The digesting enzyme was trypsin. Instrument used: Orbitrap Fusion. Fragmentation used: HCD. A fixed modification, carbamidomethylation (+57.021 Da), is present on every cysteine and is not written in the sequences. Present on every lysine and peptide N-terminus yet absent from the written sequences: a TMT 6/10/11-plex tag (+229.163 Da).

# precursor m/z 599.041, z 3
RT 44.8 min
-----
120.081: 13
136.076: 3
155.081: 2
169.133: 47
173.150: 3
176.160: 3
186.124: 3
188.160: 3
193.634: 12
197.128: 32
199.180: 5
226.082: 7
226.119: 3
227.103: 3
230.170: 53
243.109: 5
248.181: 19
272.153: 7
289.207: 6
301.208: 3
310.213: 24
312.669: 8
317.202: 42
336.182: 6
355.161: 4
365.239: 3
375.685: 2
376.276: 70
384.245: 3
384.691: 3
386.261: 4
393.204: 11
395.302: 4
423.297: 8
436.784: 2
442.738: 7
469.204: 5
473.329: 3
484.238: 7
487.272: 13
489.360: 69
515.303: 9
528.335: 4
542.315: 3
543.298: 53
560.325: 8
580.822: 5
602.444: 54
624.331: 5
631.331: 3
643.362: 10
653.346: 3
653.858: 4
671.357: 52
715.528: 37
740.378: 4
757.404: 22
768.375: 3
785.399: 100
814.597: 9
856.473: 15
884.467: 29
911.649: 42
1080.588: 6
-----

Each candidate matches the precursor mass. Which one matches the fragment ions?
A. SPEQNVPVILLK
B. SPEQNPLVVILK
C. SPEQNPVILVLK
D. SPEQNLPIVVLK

The answer is A.

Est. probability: 0.99
Peaks accounted for: internal VP-CO at 169.133, internal VP at 197.128, internal PE at 227.103, cleaved tag at 230.170, internal QN at 243.109, a1 at 289.207, internal PVI at 310.213, b1 at 317.202, internal PEQ at 355.161, y1 at 376.276, a2 at 386.261, internal PVIL at 423.297, internal PEQN at 469.204, y2 at 489.360, a3 at 515.303, b3 at 543.298, y3 at 602.444, a4 at 643.362, b4-H2O at 653.346, b4 at 671.357, y4 at 715.528, a5 at 757.404, b5-NH3 at 768.375, b5 at 785.399, y5 at 814.597, a6 at 856.473, b6 at 884.467, y6 at 911.649, b8 at 1080.588